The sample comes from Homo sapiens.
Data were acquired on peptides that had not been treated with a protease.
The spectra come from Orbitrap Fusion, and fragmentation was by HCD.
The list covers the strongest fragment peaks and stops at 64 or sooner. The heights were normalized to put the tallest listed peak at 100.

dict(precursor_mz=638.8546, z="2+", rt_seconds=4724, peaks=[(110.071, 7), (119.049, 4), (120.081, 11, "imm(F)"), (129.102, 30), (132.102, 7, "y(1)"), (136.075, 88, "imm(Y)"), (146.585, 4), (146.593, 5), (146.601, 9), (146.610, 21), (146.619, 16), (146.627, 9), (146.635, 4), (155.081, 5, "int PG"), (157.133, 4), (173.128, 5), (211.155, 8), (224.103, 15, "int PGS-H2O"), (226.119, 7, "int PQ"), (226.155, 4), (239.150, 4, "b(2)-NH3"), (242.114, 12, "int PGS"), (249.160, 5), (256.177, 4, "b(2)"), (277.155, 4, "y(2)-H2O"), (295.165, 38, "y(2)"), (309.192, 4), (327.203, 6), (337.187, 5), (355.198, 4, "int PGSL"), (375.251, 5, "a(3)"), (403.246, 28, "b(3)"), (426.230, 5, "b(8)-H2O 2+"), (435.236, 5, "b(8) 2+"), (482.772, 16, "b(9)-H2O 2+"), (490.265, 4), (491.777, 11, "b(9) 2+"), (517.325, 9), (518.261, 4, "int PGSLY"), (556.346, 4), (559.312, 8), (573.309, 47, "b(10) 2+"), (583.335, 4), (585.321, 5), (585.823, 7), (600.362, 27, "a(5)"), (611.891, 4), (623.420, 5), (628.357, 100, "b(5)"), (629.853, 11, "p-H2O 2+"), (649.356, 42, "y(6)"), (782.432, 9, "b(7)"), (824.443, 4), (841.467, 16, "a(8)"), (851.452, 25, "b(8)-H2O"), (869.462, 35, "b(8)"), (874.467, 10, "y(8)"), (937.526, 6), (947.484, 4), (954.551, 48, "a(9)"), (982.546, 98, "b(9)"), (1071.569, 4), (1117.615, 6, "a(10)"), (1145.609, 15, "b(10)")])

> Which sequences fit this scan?
RVFPQPGSLYL
How sure: 0.99

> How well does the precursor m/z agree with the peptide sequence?
Using the theoretical m/z of 638.8561, one obtains an error of -2.3 ppm.

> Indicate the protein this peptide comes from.
Breast cancer type 2 susceptibility protein (BRCA2, P51587), residues 2502 to 2512.

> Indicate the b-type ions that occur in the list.
b2, b3, b5, b7, b8, b9 and b10.

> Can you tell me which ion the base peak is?
That peak, m/z 628.357, is b(5): the first 5 residues (RVFPQ), charge 1+.